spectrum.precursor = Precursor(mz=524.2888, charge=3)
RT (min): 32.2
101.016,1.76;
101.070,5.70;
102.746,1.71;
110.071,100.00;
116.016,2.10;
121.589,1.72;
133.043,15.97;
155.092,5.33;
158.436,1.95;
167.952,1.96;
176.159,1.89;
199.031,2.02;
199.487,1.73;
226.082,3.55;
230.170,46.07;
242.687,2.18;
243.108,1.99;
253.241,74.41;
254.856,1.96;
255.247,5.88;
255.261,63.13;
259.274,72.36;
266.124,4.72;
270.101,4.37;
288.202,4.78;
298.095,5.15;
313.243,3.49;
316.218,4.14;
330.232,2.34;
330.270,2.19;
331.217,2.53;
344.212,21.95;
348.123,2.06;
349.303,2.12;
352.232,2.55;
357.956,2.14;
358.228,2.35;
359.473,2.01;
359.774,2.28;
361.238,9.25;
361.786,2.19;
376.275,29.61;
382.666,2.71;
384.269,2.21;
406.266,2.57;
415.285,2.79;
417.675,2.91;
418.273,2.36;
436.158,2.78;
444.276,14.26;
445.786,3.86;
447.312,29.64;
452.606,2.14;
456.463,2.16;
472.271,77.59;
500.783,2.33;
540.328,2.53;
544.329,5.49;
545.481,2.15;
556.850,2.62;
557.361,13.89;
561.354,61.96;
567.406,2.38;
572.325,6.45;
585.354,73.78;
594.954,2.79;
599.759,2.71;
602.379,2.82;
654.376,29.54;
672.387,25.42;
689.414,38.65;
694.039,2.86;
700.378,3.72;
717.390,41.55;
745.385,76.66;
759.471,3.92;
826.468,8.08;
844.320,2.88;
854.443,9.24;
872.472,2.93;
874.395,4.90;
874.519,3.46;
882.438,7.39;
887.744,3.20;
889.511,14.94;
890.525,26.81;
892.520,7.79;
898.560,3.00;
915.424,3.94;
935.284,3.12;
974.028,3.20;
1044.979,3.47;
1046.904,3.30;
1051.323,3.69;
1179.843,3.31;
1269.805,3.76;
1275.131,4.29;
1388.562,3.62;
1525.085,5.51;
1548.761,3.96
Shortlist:
1) [+229.1629]-NQIC[+57.0215]HQNAK[+229.1629] | confident
Mods: a TMT 6/10/11-plex tag on the N-terminus, carbamidomethylation on C4 and a TMT 6/10/11-plex tag on K9
Theoretical neutral mass: 1569.8451 Da
Backbone bonds with an ion: 8 of 8
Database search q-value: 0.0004
Protein: Zonadhesin (MGAL_10B036615, A0A8B6D481)
Species: Mytilus galloprovincialis
Neutral mass: 1569.845 Da
Stretches of unproven order: none
Annotation: 110.071 [imm H], 472.271 [b2], 745.385 [b4], 585.354 [b3], 561.354 [y3], 230.170 [whole tag], 717.390 [a4], 689.414 [y4], 447.312 [y2], 376.275 [y1], 672.387 [y4-NH3], 344.212 [b1], 133.043 [imm C(cam)], 444.276 [a2], 557.361 [a3], 854.443 [a5], 826.468 [y5], 882.438 [b5], 101.070 [imm Q], 544.329 [y3-NH3], 298.095 [C[+57.0215]H internal], 266.124 [HQ internal], 270.101 [C[+57.0215]H-CO internal], 316.218 [a1], 243.108 [QN internal]

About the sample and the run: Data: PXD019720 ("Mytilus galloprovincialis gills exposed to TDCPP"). Sample source (organism): Mytilus galloprovincialis. Proteins were digested with trypsin. Spectrometer: LTQ Orbitrap Elite.